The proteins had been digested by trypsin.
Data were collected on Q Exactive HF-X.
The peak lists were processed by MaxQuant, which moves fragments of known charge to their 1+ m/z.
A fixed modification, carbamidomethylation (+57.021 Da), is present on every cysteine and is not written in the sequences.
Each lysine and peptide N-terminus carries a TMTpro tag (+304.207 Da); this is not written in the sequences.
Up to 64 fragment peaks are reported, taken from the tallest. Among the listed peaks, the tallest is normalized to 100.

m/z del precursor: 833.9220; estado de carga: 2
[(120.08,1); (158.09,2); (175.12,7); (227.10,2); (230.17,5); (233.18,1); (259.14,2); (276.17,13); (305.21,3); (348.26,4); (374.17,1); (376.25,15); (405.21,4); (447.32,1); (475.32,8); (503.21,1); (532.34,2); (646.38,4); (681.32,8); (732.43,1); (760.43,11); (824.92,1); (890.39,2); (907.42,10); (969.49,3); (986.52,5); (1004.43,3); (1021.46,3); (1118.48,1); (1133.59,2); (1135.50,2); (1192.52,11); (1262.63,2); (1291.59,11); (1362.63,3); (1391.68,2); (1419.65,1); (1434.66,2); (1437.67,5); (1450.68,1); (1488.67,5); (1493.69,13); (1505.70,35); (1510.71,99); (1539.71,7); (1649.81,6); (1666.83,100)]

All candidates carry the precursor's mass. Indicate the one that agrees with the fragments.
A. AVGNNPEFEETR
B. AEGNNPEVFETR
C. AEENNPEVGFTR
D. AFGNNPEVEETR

A
Matched b and y ions: 18 for A, 7 for B, 5 for C and 8 for D.

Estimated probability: 0.99
Peak labels:
m/z 120.08: imm. F
m/z 158.09: y1-NH3
m/z 175.12: y1
m/z 259.14: y2-NH3
m/z 276.17: y2
m/z 305.21: whole tag
m/z 348.26: a1
m/z 374.17: internal PEF
m/z 376.25: b1
m/z 405.21: y3
m/z 447.32: a2
m/z 475.32: b2
m/z 503.21: internal PEFE
m/z 532.34: b3
m/z 646.38: b4
m/z 681.32: y5
m/z 732.43: a5
m/z 760.43: b5
m/z 824.92: prec-H2O 2+
m/z 890.39: y7-NH3
m/z 907.42: y7
m/z 969.49: b7-NH3
m/z 986.52: b7
m/z 1004.43: y8-NH3
m/z 1021.46: y8
m/z 1118.48: y9-NH3
m/z 1133.59: b8
m/z 1135.50: y9
m/z 1192.52: y10
m/z 1262.63: b9
m/z 1291.59: y11
m/z 1391.68: b10
m/z 1666.83: prec